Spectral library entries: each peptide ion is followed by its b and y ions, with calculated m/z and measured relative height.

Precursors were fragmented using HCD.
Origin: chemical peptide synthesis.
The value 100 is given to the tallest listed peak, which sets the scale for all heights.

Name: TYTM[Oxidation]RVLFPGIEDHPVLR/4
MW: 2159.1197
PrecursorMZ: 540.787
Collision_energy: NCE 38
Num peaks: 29
175.119 22 y1
242.666 11 y4++
265.118 9 b2
288.203 9 y2
311.195 7 y5++
335.155 3 b5++
366.166 1 b3
368.709 6 y6++
378.208 6 y10+++
384.689 3 b6++
387.271 7 y3
427.231 3 y11+++
433.230 5 y7++
484.324 100 y4
489.772 9 y8++
518.283 17 y9++
566.809 30 y10++
621.383 68 y5
632.677 4 y16+++
640.343 1 y11++
669.302 7 b5
736.410 22 y6
768.371 8 b6
865.453 29 y7
881.455 9 b7
978.537 5 y8
1028.523 2 b8
1035.558 17 y9
1132.611 7 y10

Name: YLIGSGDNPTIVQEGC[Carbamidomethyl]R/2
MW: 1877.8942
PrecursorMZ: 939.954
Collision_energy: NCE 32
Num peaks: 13
175.119 32 y1
277.155 87 b2
392.171 26 y3
521.214 15 y4
649.272 41 y5
748.341 91 y6
861.425 24 y7
962.472 13 y8
1059.525 100 y9
1173.568 42 y10
1345.616 30 y12
1432.649 11 y13
1489.670 41 y14

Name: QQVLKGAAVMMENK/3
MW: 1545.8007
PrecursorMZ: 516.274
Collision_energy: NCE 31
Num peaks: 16
147.113 26 y1
257.124 8 b2
261.156 43 y2
326.643 6 y5++
356.193 3 b3
390.198 17 y3
521.239 58 y4
539.773 24 y10++
596.315 7 y11++
645.849 9 y12++
652.279 100 y5
751.348 28 y6
822.385 19 y7
893.422 2 y8
950.443 19 y9
1078.538 4 y10

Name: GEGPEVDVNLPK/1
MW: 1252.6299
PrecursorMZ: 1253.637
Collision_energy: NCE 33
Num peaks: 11
244.166 100 y2
471.293 92 y4
569.257 36 b6
570.361 73 y5
684.284 57 b7
685.388 42 y6
783.352 37 b8
784.456 22 y7
897.395 38 b9
1010.479 94 b10
1067.573 42 y10

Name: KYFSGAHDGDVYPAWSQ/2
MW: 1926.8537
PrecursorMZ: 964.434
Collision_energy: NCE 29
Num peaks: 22
147.076 50 y1
234.108 53 y2
292.166 3 b2
420.188 30 y3
439.234 3 b3
491.225 5 y4
539.733 12 b10++
588.278 100 y5
589.267 30 b11++
654.325 7 b6
670.799 36 b12++
719.325 21 b13++
751.341 20 y6
754.844 43 b14++
791.383 9 b7
847.884 21 b15++
891.400 22 b16++
906.410 15 b8
1078.459 21 b10
1177.527 33 b11
1340.591 68 b12
1508.680 10 b14

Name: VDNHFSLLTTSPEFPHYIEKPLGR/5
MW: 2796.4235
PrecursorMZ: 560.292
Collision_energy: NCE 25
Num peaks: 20
221.642 7 y4++
442.277 8 y4
452.919 4 y11+++
463.740 3 b8++
488.285 6 y8++
514.264 7 b9++
528.284 100 y13+++
557.295 88 y14+++
590.977 7 y15+++
605.341 29 y10++
624.660 8 y16+++
662.355 10 y17+++
678.875 16 y11++
700.305 5 b6
743.396 9 y12++
791.922 43 y13++
813.389 23 b7
835.438 20 y14++
885.962 5 y15++
926.473 12 b8